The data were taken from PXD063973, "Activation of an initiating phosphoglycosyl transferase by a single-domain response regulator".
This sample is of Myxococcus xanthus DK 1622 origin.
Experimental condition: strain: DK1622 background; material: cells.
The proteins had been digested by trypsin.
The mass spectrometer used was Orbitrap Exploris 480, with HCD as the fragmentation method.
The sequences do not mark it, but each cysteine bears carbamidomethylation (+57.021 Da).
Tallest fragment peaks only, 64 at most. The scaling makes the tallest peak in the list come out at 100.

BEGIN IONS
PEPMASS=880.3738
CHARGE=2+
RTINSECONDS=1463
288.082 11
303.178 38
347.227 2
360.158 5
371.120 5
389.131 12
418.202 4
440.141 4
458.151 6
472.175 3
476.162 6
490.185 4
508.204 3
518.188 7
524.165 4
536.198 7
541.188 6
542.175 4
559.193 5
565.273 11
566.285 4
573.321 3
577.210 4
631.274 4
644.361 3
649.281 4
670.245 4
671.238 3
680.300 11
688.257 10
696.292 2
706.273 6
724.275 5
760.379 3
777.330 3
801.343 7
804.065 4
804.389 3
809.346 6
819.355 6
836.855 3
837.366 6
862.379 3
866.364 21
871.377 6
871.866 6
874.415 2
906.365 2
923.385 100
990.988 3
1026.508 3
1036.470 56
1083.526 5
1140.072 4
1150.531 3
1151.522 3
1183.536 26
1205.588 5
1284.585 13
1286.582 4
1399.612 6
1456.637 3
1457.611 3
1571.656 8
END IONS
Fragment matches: [(288.08, "internal N[+0.9840]GD"), (303.18, "y2"), (389.13, "internal TN[+0.9840]GD"), (418.20, "y3"), (458.15, "b5-H2O"), (476.16, "b5"), (565.27, "y4"), (577.21, "b6"), (680.30, "y5"), (706.27, "b7-H2O"), (724.28, "b7"), (777.33, "y14-H2O^2"), (809.35, "y6"), (819.36, "b8-H2O"), (836.86, "y15^2"), (837.37, "b8"), (866.36, "y7"), (871.87, "p-NH3^2"), (906.37, "y8-NH3"), (923.39, "y8"), (1036.47, "y9"), (1183.54, "y10"), (1284.59, "y11"), (1399.61, "y12"), (1456.64, "y13"), (1571.66, "y14")]
Proposed sequence: STN[+0.9840]GDTFLGGEDFDQR (high, 95%)
Modifications: deamidation on N3
Formula: C73H106N20O31
Calculated monoisotopic mass: 1758.7333 Da
Error: -0.1 ppm
Bond coverage: 14 of 15
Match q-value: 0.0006
From protein: Chaperone protein DnaK (dnaK, P95334)
Location: 218-233
Taxon: Myxococcus xanthus